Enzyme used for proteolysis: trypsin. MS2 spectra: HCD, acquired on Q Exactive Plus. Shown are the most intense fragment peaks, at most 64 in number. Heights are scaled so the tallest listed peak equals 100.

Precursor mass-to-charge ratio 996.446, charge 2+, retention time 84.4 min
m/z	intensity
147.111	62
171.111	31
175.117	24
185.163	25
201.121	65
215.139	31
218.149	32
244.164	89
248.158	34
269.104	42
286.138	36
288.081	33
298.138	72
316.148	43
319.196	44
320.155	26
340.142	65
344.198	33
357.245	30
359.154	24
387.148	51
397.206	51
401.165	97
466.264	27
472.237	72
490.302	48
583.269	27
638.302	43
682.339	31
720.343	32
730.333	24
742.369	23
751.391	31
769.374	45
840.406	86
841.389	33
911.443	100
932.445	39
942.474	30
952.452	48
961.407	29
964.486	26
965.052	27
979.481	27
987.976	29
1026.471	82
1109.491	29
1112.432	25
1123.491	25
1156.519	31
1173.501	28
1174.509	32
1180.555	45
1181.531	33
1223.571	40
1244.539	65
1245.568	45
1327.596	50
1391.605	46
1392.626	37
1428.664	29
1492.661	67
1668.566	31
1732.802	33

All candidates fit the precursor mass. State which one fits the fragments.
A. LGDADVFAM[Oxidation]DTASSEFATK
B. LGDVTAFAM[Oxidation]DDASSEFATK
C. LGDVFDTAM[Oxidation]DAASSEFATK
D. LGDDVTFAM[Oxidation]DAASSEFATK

It's D: LGDDVTFAM[Oxidation]DAASSEFATK.

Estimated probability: 0.99
What each peak is: 911.443 [y9+] | 401.165 [b4+] | 840.406 [y8+] | 1026.471 [y10+] | 298.138 [internal DVT-H2O] | 1492.661 [y14+] | 1244.539 [y12+] | 147.111 [y1+] | 387.148 [internal GDDV] | 1391.605 [y13+] | 769.374 [y7+] | 319.196 [y3+] | 316.148 [internal DVT] | 286.138 [b3+] | 248.158 [y2+] | 288.081 [internal GDD] | 1174.509 [y11+ M+1] | 171.111 [b2+] | 682.339 [y6+] | 1428.664 [y14-CH4SO+] | 1173.501 [y11+] | 583.269 [b6-H2O+] | 466.264 [y4+] | 730.333 [b7-H2O+]